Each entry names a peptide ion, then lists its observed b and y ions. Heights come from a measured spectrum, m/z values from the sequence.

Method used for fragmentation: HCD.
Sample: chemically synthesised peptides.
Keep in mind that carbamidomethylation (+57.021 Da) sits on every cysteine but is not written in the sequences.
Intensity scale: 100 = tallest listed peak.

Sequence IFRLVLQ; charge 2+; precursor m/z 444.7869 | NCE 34
147.076	86	y1
260.160	25	y2
261.160	5	b2
265.676	2	b4++
315.210	2	b5++
417.261	23	b3
530.345	27	b4
628.414	32	y5
629.413	100	b5
742.497	51	b6
775.482	41	y6

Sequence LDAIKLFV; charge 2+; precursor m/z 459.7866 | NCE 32
118.086	23	y1
229.118	100	b2
265.155	17	y2
300.155	49	b3
378.239	5	y3
413.239	8	b4
506.334	58	y4
541.334	60	b5
619.418	22	y5
654.419	16	b6
690.455	42	y6
801.487	9	b7
805.482	39	y7

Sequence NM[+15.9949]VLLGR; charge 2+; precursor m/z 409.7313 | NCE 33
175.119	30	y1
232.140	26	y2
262.086	43	b2
345.224	49	y3
361.154	6	b3
458.309	100	y4
557.377	75	y5
704.412	2	y6

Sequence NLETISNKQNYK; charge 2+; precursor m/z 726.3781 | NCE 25
147.113	21	y1
228.134	98	b2
310.176	21	y2
357.177	50	b3
424.219	20	y3
441.227	3	y7++
458.225	40	b4
497.769	4	y8++
548.293	39	y9++
552.278	18	y4
571.309	9	b5
571.794	5	b10++
612.815	84	y10++
653.325	10	b11++
658.341	4	b6
669.357	32	y11++
680.373	14	y5
772.384	2	b7
794.416	23	y6
881.448	100	y7
900.479	4	b8
994.532	39	y8
1028.537	10	b9
1095.579	73	y9
1142.580	14	b10
1224.622	52	y10
1305.643	15	b11

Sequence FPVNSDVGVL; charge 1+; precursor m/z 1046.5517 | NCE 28
245.128	17	b2
344.197	16	b3
387.260	4	y4
458.240	34	b4
545.272	22	b5
589.319	2	y6
660.299	100	b6
703.362	9	y7
759.367	69	b7
816.389	39	b8
899.483	12	y9
915.457	71	b9

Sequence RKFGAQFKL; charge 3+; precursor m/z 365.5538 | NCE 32
132.102	76	y1
143.105	4	b2++
216.640	10	b3++
245.150	6	b4++
260.197	42	y2
280.669	13	b5++
285.203	40	b2
332.195	4	y6++
344.698	16	b6++
407.265	17	y3
418.232	12	b7++
432.272	12	b3
482.280	4	b8++
489.293	25	b4
535.324	6	y4
560.330	45	b5
663.382	11	y6
688.389	100	b6
835.457	16	b7